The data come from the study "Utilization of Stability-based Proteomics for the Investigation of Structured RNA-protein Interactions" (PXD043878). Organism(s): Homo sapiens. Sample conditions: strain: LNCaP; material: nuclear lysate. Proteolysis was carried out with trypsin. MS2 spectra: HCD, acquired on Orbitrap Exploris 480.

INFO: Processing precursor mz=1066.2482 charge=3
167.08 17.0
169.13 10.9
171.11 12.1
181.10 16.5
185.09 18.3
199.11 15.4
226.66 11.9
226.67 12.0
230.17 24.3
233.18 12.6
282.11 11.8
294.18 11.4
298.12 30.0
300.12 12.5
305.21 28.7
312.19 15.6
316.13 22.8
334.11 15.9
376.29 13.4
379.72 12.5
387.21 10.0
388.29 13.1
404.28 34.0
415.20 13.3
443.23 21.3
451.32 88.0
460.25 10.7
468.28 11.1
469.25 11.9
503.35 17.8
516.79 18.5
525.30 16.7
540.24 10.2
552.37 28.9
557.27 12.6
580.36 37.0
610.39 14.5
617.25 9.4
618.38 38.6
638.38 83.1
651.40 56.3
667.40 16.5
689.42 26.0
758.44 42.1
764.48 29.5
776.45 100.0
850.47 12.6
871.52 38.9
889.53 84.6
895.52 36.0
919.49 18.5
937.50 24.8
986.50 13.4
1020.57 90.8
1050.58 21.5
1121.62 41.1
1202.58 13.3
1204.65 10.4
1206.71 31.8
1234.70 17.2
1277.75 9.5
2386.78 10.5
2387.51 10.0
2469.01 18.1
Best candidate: (tmtpro)-VVDASIMPSMVSGNLNAPTIMIAEK(tmtpro) (very strong)
Modifications: a TMTpro tag on the N-terminus and a TMTpro tag on K25
Theoretical neutral mass: 3195.7203 Da
Error: +0.8 ppm
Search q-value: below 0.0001
From protein: Choline dehydrogenase, mitochondrial (CHDH, Q8NE62)
Observed mass: 3195.723 Da
Residues the ladder does not order: P8-S9, M10-N16, P18-I20
Explained peaks:
167.08 → int. PS-18
171.11 → int. PT-28
181.10 → int. PT-18
185.09 → int. PS
199.11 → int. PT
294.18 → int. PTI-18
298.12 → int. MPS-18
305.21 → cleaved tag
312.19 → int. PTI
316.13 → int. MPS
376.29 → a1
404.28 → b1
415.20 → int. PSMV
443.23 → int. PTIM
451.32 → y1
503.35 → b2
580.36 → y2
618.38 → b3
651.40 → y3
689.42 → b4
758.44 → b5-18
764.48 → y4
776.45 → b5
871.52 → b6-18
889.53 → b6
895.52 → y5
1020.57 → b7
1204.65 → b9
1206.71 → y8
1277.75 → y9